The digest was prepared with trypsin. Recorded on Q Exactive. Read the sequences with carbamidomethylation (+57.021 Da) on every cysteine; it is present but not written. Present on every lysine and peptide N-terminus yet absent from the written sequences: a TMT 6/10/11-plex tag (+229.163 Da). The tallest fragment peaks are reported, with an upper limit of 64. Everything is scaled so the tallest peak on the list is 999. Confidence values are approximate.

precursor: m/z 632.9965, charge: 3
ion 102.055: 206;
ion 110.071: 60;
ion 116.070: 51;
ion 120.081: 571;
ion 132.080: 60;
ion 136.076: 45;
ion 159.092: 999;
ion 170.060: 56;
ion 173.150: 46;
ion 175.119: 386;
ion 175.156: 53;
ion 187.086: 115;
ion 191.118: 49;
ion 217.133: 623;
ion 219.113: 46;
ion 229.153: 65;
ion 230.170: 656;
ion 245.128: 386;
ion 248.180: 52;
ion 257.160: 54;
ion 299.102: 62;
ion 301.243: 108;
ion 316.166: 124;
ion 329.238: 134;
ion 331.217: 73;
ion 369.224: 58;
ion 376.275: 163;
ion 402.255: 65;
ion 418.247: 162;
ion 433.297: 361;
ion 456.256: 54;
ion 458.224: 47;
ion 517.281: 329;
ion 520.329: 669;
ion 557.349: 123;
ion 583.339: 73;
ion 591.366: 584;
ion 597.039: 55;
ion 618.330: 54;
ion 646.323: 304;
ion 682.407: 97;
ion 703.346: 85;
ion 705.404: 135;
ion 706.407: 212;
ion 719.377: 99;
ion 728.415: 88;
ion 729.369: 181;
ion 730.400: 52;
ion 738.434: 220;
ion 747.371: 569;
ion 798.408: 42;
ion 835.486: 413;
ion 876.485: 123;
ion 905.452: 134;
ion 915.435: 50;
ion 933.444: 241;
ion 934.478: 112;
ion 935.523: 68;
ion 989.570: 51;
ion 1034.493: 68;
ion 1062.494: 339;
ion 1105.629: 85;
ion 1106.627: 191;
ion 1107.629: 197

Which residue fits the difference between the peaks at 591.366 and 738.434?
The step is 147.068; phenylalanine (F) has residue mass 147.068 and matches it.

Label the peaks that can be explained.
376.275 = y1 +K, 433.297 = y2 +G, 520.329 = y3 +S, 591.366 = y4 +A, 738.434 = y5 +F, 835.486 = y6 +P, 418.247 = y6 2+, 331.217 = b1 +T, 402.255 = b2 +A, 517.281 = b3 +D, 646.323 = b4 +E, 747.371 = b5 +T, 933.444 = b6 +W, 1062.494 = b7 +E, 915.435 = b6-H2O, 618.330 = a4, 719.377 = a5, 905.452 = a6, 1034.493 = a7, 191.118 = int(FA-CO), 217.133 = int(PF-CO), 219.113 = int(FA), 245.128 = int(PF), 316.166 = int(PFA), 102.055 = imm(E), 120.081 = imm(F), 159.092 = imm(W), 230.170 = tag ion

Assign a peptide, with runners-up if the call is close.
TADETWEPFASGK, probability 99%

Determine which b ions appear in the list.
b1, b2, b3, b4, b5, b6 and b7.

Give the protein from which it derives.
Transthyretin (TTR, A0A8C0YWX6), residues 56 to 68.

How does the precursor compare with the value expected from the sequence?
The mass error is +0.3 ppm, as the calculated m/z is 632.9963.